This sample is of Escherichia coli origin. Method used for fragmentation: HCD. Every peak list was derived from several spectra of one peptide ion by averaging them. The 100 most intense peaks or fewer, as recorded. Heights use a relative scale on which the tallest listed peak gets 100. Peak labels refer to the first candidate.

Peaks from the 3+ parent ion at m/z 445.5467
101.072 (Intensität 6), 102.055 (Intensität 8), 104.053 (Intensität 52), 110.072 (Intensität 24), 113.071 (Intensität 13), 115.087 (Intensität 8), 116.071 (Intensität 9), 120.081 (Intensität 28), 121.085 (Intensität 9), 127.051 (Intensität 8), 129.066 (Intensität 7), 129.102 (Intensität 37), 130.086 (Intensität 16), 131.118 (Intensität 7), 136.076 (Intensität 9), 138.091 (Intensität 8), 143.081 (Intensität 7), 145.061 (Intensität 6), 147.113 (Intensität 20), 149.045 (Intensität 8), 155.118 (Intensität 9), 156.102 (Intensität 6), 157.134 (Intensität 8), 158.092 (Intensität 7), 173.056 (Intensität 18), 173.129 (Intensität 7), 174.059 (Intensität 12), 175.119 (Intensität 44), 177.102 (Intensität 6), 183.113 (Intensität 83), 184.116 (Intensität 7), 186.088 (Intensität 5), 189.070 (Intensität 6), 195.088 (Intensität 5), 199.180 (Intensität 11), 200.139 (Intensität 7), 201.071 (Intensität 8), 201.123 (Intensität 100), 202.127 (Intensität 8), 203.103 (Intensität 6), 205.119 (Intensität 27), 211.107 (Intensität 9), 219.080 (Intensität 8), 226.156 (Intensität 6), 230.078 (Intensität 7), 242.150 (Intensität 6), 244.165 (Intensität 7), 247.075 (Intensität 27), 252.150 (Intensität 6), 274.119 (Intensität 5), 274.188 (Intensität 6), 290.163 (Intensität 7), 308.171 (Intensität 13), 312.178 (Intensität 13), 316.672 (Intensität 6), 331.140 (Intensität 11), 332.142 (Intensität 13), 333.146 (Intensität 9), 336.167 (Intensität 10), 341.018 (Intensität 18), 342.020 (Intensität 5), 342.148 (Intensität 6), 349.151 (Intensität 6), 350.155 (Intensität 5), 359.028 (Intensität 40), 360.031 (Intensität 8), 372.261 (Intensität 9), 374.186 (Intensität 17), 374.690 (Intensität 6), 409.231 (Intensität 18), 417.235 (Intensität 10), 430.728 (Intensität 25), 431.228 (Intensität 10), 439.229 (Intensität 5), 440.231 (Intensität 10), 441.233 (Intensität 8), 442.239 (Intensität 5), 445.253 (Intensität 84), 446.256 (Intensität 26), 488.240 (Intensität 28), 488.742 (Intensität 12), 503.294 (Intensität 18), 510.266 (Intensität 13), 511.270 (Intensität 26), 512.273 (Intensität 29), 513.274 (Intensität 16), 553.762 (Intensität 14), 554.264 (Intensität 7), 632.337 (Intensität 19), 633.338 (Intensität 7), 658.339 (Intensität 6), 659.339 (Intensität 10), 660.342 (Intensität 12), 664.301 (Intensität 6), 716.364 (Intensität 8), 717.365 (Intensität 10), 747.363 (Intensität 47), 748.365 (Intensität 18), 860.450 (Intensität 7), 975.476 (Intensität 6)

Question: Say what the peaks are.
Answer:
201.12: a2
104.05: imm. M
747.36: y6
129.10: y1-H2O
488.24: y8 2+
430.73: y7 2+
147.11: y1
632.34: y5
503.29: y4
748.37: y6 M+1
374.19: y6 2+
130.09: y1-NH3
553.76: y9 2+
488.74: y8 2+ M+1
431.23: y7 2+ M+1
211.11: b2-H2O
202.13: a2 M+1
102.06: a1
554.26: y9 2+ M+1
633.34: y5 M+1
860.45: y7
342.15: b3-H2O
374.69: y6 2+ M+1
252.15: y4 2+
975.48: y8
316.67: y5 2+

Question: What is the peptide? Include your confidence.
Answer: EVMDIDEAREK
Estimated probability: 99%

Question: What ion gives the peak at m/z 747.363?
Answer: Ion: y6. m/z: 747.363. Corresponds to the last 6 residues (DEAREK), charge 1+.